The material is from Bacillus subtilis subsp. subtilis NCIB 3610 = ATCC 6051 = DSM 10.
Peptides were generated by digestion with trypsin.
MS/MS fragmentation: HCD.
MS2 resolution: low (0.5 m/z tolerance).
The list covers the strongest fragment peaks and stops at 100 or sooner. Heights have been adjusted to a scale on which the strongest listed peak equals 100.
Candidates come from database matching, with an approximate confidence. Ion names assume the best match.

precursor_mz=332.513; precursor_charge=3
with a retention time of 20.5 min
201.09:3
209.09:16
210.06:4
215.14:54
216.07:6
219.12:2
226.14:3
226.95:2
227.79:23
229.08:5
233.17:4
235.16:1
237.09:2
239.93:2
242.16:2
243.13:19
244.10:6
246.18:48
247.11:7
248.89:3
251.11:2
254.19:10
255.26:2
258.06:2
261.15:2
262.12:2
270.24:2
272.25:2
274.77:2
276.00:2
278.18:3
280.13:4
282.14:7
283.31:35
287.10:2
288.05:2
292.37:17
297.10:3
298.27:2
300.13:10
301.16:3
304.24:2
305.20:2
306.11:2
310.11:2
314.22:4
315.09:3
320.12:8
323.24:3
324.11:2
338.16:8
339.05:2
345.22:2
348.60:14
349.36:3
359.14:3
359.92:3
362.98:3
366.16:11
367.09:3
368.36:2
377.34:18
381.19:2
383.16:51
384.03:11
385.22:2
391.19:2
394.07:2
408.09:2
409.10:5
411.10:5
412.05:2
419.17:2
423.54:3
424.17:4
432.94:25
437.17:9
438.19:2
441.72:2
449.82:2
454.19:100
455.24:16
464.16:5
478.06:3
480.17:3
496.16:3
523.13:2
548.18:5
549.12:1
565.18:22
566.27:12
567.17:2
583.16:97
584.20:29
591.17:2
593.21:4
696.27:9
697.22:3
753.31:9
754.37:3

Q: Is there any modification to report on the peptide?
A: No modification to report.

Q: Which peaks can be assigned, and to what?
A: 246.18 y2, 383.16 y3, 454.19 y4, 227.79 y4++, 583.16 y5, 292.37 y5++, 696.27 y6, 348.60 y6++, 753.31 y7, 377.34 y7++, 243.13 b2, 300.13 b3, 366.16 y3-NH3, 437.17 y4-NH3, 565.18 y5-H2O, 283.31 y5-H2O++, 215.14 a2, 367.09 y3-NH3 13C, 384.03 y3 13C, 438.19 y4-NH3 13C, 455.24 y4 13C, 584.20 y5 13C, 697.22 y6 13C, 754.37 y7 13C

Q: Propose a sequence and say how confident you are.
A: LEGLEAHAR (near certain)

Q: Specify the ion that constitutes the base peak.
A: m/z: 454.19 | Ion: y4 | Description: the last 4 residues (AHAR), charge 1+

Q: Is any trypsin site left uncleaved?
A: Missed sites: 0.

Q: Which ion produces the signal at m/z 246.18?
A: The annotation at m/z 246.18 is y2, which stands for the last 2 residues (AR), charge 1+.

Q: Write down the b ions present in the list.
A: b2 and b3.